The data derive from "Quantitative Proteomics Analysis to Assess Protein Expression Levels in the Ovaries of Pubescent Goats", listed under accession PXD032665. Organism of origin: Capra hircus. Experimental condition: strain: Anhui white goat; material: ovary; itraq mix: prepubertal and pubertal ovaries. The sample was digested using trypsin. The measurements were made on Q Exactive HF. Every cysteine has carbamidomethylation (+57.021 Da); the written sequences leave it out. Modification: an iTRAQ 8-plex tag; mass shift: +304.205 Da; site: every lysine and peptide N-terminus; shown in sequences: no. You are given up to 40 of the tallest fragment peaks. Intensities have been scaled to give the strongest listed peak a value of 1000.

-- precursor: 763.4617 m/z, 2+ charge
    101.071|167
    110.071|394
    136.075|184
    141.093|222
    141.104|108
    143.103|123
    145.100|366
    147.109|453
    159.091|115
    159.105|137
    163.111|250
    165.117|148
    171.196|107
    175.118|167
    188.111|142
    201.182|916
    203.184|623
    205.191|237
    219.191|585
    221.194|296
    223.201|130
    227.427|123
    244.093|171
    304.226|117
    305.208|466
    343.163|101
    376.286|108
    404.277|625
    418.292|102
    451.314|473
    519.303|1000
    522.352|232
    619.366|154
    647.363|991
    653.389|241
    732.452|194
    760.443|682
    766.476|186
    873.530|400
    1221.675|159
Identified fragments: 519.303 [b(2)], 647.363 [b(3)], 760.443 [b(4)], 404.277 [b(1)], 451.314 [y(1)], 305.208 [cleaved tag], 873.530 [b(5)], 653.389 [y(3)], 522.352 [y(2)], 732.452 [a(4)], 766.476 [y(4)], 101.071 [Imm-Q], 619.366 [a(3)], 376.286 [a(1)]
ID: VDQIIMAK, 99%
Chemical formula: C54[13C]14H120N16[15N]2O18S | Theoretical neutral mass: 1524.9159 Da | Neutral mass: 1524.909 Da